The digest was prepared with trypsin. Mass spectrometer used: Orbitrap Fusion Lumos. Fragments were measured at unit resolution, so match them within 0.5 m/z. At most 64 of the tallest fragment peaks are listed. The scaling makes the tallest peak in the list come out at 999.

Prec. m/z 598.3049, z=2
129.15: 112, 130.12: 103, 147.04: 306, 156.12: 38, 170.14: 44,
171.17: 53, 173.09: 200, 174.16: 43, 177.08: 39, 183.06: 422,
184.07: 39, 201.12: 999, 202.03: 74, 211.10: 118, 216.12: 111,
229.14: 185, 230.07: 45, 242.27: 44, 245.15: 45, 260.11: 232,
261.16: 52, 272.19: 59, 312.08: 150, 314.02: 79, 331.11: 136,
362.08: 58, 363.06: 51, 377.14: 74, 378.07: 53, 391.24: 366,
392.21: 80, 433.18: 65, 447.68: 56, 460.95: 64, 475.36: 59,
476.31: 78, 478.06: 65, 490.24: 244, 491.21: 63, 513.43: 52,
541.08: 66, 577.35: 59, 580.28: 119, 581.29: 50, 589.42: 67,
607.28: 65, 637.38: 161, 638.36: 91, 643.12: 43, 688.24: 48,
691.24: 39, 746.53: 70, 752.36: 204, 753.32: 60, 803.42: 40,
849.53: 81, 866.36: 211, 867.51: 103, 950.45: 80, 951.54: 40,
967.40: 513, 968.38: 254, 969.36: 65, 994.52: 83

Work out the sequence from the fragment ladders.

A precursor at m/z 598.3049 with charge 2+ means a neutral mass of 1194.595 Da.

The y-ion series, read from the C-terminus, with a start of 19.018 (water plus a proton):
y1 147.04: +128.02 = K/Q
y2 260.11: +113.07 = L/I
y3 391.24: +131.13 = M
y4 490.24: +99.00 = V
y5 637.38: +147.14 = F
y6 752.36: +114.98 = D
y7 866.36: +114.00 = N
y8 967.40: +101.04 = T
The last y ion falls 228.20 short of MH+, which corresponds to tentatively D + L/I, or E + V, or M + P, or N + N, order unknown

From these steps alone: [228.20 Da]TNDFVML(K/Q). Leu and Ile weigh the same, so both are written L.

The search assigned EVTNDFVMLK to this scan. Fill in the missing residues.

228.20: EV, 228.111 by calculation
Its calculated mass is 1194.595 Da, and the precursor gives 1194.595.

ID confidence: very strong, 99%
Identified fragments: y1+ (147.04), a2+ (201.12), b2-H2O+ (211.10), b2+ (229.14), y2+ (260.11), b3-H2O+ (312.08), y3+ (391.24), y3+ isotope (392.21), y4+ (490.24), y4+ isotope (491.21), b5-H2O+ (541.08), parent-H2O++ (589.42), y5+ (637.38), b6-H2O+ (688.24), y6+ (752.36), y6+ isotope (753.32), y7+ (866.36), y7+ isotope (867.51), y8-NH3+ (950.45), y8-NH3+ isotope (951.54), y8+ (967.40), y8+ isotope (968.38)